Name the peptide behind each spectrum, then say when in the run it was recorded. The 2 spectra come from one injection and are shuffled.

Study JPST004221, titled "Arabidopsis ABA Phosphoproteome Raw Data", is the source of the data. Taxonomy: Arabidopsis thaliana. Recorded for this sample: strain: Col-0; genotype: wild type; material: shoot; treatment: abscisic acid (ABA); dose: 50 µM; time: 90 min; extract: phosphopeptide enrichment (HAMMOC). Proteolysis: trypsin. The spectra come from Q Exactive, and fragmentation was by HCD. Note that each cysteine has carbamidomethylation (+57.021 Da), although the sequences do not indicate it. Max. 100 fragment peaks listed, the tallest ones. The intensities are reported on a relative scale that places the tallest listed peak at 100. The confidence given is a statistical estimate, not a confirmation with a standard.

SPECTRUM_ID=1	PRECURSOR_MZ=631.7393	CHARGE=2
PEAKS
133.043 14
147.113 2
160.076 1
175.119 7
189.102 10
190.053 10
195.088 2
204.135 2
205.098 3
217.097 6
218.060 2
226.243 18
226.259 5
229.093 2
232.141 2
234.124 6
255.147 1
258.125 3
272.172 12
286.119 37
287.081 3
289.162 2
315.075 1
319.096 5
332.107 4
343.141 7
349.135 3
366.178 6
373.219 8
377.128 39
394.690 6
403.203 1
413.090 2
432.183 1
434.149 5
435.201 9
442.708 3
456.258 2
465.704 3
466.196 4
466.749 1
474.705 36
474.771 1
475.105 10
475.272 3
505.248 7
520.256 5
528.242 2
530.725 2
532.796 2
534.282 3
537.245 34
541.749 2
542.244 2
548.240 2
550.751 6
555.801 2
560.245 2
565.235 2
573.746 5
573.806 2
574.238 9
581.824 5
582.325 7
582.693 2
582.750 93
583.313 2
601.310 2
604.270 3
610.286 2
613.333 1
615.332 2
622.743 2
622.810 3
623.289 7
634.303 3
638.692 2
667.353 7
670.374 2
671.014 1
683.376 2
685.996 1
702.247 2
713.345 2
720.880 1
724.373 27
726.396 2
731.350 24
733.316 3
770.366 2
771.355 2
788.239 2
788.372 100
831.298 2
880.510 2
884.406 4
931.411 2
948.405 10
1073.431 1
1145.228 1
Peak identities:
| m/z | ion |
|---|---|
| 788.372 | y7+ |
| 582.750 | parent-H3PO4++ |
| 377.128 | b3-H3PO4+ |
| 474.705 | y8++ |
| 724.373 | y7-CH4SO+ |
| 731.350 | y6+ |
| 133.043 | imm C(cam) |
| 272.172 | y2+ |
| 948.405 | y8+ |
| 475.105 | b3+ |
| 373.219 | y3+ |
| 175.119 | y1+ |
| 667.353 | y6-CH4SO+ |
| 366.178 | y6++ |
| 217.097 | b2-H3PO4+ |
| 394.690 | y7++ |
| 434.149 | b4-H3PO4+ |
| 520.256 | y4+ |
| 466.196 | y8-NH3++ |
| 884.406 | y8-CH4SO+ |
| 465.704 | y8-H2O++ |
| 634.303 | y5+ |
| 287.081 | a2+ |
| 442.708 | y8-CH4SO++ |
| 218.060 | CG internal |
| 770.366 | y7-H2O+ |
| 456.258 | y4-CH4SO+ |
| 548.240 | y9++ |
| 713.345 | y6-H2O+ |
| 315.075 | b2+ |
| 255.147 | y2-NH3+ |
Rank 1: S(+79.97)FCGPNM(+15.99)TPR
Confidence: 99%
Elution time: 33.8 minutes

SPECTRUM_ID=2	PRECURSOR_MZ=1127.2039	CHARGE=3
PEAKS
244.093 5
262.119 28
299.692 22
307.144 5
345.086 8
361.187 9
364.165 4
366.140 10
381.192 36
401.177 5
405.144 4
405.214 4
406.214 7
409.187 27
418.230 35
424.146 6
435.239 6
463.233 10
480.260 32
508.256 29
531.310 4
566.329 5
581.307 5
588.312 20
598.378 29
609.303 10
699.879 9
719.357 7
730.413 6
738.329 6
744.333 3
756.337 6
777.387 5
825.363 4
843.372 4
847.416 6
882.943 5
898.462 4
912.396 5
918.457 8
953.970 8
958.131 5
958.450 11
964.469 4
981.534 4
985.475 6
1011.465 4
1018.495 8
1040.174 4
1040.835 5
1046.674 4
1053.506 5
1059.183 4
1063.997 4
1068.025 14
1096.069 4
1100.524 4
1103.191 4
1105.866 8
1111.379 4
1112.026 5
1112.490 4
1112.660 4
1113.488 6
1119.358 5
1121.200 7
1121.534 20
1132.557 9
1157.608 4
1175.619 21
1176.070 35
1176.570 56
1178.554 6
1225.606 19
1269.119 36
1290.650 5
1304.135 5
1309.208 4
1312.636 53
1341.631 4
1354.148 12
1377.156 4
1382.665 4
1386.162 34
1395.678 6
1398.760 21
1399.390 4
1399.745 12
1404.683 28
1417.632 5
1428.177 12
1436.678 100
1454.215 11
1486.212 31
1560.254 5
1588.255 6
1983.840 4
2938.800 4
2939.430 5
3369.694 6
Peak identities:
| m/z | ion |
|---|---|
| 1436.678 | y26++ |
| 1176.570 | y21++ isotope |
| 1312.636 | y24++ |
| 381.192 | a4+ |
| 1269.119 | y23++ |
| 1176.070 | y21++ |
| 1386.162 | y25++ |
| 480.260 | a5+ |
| 1486.212 | y27++ |
| 508.256 | b5+ |
| 598.378 | y5+ |
| 262.119 | b3+ |
| 1404.683 | y26-CH4SO++ |
| 409.187 | b4+ |
| 299.692 | y5++ |
| 1175.619 | y10+ |
| 1121.534 | parent-NH3+++ |
| 588.312 | y10++ |
| 1225.606 | y22++ |
| 1068.025 | y19++ |
| 1354.148 | y25-CH4SO++ |
| 1428.177 | y26-NH3++ |
| 1454.215 | y27-CH4SO++ |
| 609.303 | b6+ |
| 1132.557 | y20++ |
| 1018.495 | y18++ |
| 953.970 | y17++ |
| 1105.866 | parent-CH4SO+++ |
| 918.457 | y16++ |
| 1121.200 | parent-H2O+++ |
| 719.357 | y12++ |
| 1588.255 | y29++ |
| 738.329 | b7-H2O+ |
| 756.337 | b7+ |
| 847.416 | y14++ |
| 581.307 | a6+ |
| 912.396 | b9-H2O+ |
| 882.943 | y15++ |
| 1290.650 | y11+ |
| 1157.608 | y10-H2O+ |
| 1377.156 | y25-H2O++ |
| 1011.465 | b10-H2O+ |
| 843.372 | b8+ |
| 405.214 | GFVT internal |
| 825.363 | b8-H2O+ |
Rank 1: GFGFVTM(+15.99)SSVSEVEAAAQQFN(+0.98)GYELDGRPLR
Confidence: 99%
Elution time: 111.8 minutes